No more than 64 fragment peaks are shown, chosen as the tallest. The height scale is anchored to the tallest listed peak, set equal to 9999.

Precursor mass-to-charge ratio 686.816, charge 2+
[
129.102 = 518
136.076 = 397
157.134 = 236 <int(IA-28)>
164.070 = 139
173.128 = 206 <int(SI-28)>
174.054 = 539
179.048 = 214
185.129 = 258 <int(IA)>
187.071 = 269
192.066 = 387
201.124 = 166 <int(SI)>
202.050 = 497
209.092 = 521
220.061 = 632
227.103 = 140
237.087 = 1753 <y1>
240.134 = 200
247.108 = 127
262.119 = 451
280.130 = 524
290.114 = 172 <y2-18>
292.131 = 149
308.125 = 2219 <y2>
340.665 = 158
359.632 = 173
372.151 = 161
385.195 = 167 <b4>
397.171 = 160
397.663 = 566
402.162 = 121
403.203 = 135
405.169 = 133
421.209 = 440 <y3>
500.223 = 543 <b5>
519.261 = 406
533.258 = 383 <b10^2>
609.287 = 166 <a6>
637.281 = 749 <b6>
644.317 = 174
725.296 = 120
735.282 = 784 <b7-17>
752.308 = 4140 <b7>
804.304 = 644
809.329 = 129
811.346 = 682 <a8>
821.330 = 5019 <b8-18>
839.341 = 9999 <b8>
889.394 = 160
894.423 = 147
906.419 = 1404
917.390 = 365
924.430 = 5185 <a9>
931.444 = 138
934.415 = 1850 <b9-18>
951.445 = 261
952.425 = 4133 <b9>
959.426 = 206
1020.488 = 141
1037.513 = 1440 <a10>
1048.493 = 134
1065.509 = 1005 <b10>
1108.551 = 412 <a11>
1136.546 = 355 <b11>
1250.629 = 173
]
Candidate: NGGRDHDSIIAW[Dioxidation] - highly likely
Molecular formula: C57H85N19O21
Theoretical neutral mass: 1371.6167 Da
Protein: Protein disulfide-isomerase 2 (pdi-2, Q17770)
Protein positions: 113-124
Species: Caenorhabditis elegans
Residues whose order the peaks leave open: N1-R4

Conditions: Organism: Caenorhabditis elegans. Sample conditions: strain: syp-4::ha(ie29); gfp::cosa-1(meIs8); genotype: HA-tagged SYP-4, GFP-tagged COSA-1; material: meiotic nuclei from germline; time: young adult (48 hours after L1); medium: peptone-enriched nematode growth medium with E. coli OP50; treatment: bait: anti-HA antibody (SYP-4::HA); extract: anti-HA immunoprecipitation, in-gel digestion. Cleavage enzyme: chymotrypsin.